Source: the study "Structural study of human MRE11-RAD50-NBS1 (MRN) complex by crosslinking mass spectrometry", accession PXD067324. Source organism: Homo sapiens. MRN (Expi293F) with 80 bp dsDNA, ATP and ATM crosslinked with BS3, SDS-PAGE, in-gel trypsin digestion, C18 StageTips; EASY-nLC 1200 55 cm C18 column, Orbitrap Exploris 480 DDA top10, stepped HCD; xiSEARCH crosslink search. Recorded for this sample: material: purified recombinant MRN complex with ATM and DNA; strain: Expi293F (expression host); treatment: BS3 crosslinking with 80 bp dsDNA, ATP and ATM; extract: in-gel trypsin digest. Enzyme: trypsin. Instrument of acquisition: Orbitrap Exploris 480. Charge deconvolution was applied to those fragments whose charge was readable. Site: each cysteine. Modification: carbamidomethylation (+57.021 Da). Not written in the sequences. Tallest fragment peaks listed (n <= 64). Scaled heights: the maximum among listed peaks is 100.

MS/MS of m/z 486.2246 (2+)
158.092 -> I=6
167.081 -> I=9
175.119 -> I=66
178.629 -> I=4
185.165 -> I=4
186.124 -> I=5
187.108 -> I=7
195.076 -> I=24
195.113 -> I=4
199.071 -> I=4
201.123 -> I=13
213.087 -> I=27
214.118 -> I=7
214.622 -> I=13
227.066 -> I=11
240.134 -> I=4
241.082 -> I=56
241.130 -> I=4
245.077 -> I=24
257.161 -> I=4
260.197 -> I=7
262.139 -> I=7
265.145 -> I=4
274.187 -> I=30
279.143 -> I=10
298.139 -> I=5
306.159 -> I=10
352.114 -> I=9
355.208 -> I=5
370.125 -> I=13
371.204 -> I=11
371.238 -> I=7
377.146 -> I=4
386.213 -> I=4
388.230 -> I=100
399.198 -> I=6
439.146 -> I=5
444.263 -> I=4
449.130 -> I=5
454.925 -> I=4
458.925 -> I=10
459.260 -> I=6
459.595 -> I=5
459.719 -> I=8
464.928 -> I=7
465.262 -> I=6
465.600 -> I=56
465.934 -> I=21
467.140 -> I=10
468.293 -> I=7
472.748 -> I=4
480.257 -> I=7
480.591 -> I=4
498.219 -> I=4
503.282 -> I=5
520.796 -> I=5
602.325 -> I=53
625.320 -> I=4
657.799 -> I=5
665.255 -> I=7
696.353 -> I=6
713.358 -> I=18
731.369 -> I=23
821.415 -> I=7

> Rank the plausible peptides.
{"[Gln->pyro-Glu]-QEEDVNVR": "98%"}

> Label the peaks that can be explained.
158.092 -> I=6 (y1-NH3)
167.081 -> I=9 (none)
175.119 -> I=66 (y1)
178.629 -> I=4 (none)
185.165 -> I=4 (none)
186.124 -> I=5 (internal VN-CO)
187.108 -> I=7 (none)
195.076 -> I=24 (none)
195.113 -> I=4 (none)
199.071 -> I=4 (none)
201.123 -> I=13 (none)
213.087 -> I=27 (a2)
214.118 -> I=7 (internal VN)
214.622 -> I=13 (none)
227.066 -> I=11 (internal ED-H2O)
240.134 -> I=4 (none)
241.082 -> I=56 (b2)
241.130 -> I=4 (none)
245.077 -> I=24 (internal ED)
257.161 -> I=4 (y2-NH3)
260.197 -> I=7 (none)
262.139 -> I=7 (none)
265.145 -> I=4 (none)
274.187 -> I=30 (y2)
279.143 -> I=10 (none)
298.139 -> I=5 (none)
306.159 -> I=10 (none)
352.114 -> I=9 (b3-H2O)
355.208 -> I=5 (none)
370.125 -> I=13 (b3)
371.204 -> I=11 (y3-NH3)
371.238 -> I=7 (none)
377.146 -> I=4 (none)
386.213 -> I=4 (none)
388.230 -> I=100 (y3)
399.198 -> I=6 (none)
439.146 -> I=5 (none)
444.263 -> I=4 (none)
449.130 -> I=5 (none)
454.925 -> I=4 (none)
458.925 -> I=10 (none)
459.260 -> I=6 (none)
459.595 -> I=5 (none)
459.719 -> I=8 (none)
464.928 -> I=7 (none)
465.262 -> I=6 (none)
465.600 -> I=56 (none)
465.934 -> I=21 (none)
467.140 -> I=10 (b4-H2O)
468.293 -> I=7 (none)
472.748 -> I=4 (none)
480.257 -> I=7 (none)
480.591 -> I=4 (none)
498.219 -> I=4 (none)
503.282 -> I=5 (none)
520.796 -> I=5 (none)
602.325 -> I=53 (y5)
625.320 -> I=4 (none)
657.799 -> I=5 (none)
665.255 -> I=7 (none)
696.353 -> I=6 (none)
713.358 -> I=18 (y6-H2O)
731.369 -> I=23 (y6)
821.415 -> I=7 (none)

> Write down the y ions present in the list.
y1, y2, y3, y5 and y6.

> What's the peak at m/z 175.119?
m/z 175.119 represents y1, namely the last residue (R), charge 1+.

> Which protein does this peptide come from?
Nibrin (NBN, O60934), residues 583 to 590.